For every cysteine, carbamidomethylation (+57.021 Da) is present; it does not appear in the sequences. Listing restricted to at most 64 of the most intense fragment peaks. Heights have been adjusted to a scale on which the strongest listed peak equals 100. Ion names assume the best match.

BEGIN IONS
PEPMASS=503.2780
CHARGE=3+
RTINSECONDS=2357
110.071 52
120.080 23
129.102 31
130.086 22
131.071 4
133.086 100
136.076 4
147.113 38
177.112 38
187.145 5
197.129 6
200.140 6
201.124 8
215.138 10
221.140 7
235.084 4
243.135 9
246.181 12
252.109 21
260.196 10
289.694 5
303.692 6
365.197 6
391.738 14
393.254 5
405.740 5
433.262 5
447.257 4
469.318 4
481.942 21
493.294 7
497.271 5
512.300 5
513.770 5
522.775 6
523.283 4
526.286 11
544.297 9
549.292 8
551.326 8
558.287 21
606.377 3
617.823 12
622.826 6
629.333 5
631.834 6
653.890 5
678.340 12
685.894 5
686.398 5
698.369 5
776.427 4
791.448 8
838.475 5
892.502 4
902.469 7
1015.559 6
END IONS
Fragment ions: 147.113 y1 +K, 246.181 y2 +V, 393.254 y3 +F, 197.129 y3++, 551.326 y5 +SA, 698.369 y6 +M(+15.99), 902.469 y8 +GF, 685.894 y12++, 252.109 b2 +HN, 365.197 b3 +L, 493.294 b4 +K, 606.377 b5 +L, 303.692 b5++, 405.740 b7++ +GF, 522.775 b9++ +M(+15.99)S, 558.287 b10++ +A, 631.834 b11++ +F, 129.102 y1-H2O, 130.086 y1-NH3, 447.257 y4-NH3, 653.890 y12-CH4SO++, 235.084 b2-NH3, 513.770 b9-H2O++, 549.292 b10-H2O++, 622.826 b11-H2O++, 481.942 p-CH4SO+++, 497.271 p-H2O+++, 469.318 int. NLKL, 110.071 imm. H, 120.080 imm. F, 686.398 y12++ isotope
Matches: {"HNLKLGFM(+15.99)SAFVK": "90%"}
Molecular formula: C70H110N18O17S
Calculated monoisotopic mass: 1506.8017 Da
Explained intensity: 54%
Cleavages seen: 11 of 12
Protein: Dihydrolipoyllysine-residue succinyltransferase component of 2-oxoglutarate dehydrogenase complex, mitochondrial (DLST, P36957)
Neutral mass: 1506.812 Da
Residues whose order the peaks leave open: G6-F7

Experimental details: Sampled organism(s): Homo sapiens. The peptides result from digestion with trypsin. The fragmentation method was HCD.